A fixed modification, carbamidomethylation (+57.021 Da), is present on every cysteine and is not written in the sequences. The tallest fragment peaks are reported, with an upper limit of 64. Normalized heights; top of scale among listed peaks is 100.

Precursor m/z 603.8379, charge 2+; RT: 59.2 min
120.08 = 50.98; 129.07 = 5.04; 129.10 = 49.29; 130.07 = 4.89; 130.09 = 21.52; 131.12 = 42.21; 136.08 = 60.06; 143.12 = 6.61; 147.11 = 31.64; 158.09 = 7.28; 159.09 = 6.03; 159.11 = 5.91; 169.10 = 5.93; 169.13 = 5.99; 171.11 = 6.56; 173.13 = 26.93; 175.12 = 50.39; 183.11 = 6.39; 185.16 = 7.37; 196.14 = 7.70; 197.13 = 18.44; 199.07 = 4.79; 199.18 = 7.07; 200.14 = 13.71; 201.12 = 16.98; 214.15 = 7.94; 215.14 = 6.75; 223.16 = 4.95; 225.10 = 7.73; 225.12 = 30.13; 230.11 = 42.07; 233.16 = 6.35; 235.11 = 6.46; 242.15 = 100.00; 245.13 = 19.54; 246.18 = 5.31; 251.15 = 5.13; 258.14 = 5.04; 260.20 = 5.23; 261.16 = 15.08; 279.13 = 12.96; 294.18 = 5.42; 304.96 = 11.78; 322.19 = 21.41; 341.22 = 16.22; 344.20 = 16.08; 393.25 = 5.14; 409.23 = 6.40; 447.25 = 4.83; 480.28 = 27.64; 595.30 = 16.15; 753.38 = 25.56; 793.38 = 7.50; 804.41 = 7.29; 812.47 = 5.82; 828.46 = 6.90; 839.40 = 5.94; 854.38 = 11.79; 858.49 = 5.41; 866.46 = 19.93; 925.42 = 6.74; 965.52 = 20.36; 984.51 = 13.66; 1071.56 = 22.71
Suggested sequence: LQVLGTN[Deamidated]SFVK
How sure: near certain, 99%
Modifications: deamidation on N7 | Formula: C55H91N13O17 | Calculated monoisotopic mass: 1205.6656 Da | Matched intensity: 41% | Backbone bonds with an ion: 8 of 10 | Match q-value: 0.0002 | Protein: Protein EFR3 homolog A (Efr3a, Q8BG67) | Taxon: Mus musculus | Order taken from the database: L1-Q2, G5-T6
Assignments: y1 +K (147.11), y2 +V (246.18), y3 +F (393.25), y4 +S (480.28), y5 +N[Deamidated] (595.30), y7 +GT (753.38), y8 +L (866.46), y9 +V (965.52), b2 +LQ (242.15), b3 +V (341.22), y1-H2O (129.10), y1-NH3 (130.09), b2-NH3 (225.12), a2 (214.15), immonium F (120.08)

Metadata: The sample under study is from Mus musculus. Experimental condition: material: male germ cells; fraction: fraction 3. The peptides result from digestion with trypsin. Spectra were acquired by HCD fragmentation; the instrument was Q Exactive HF.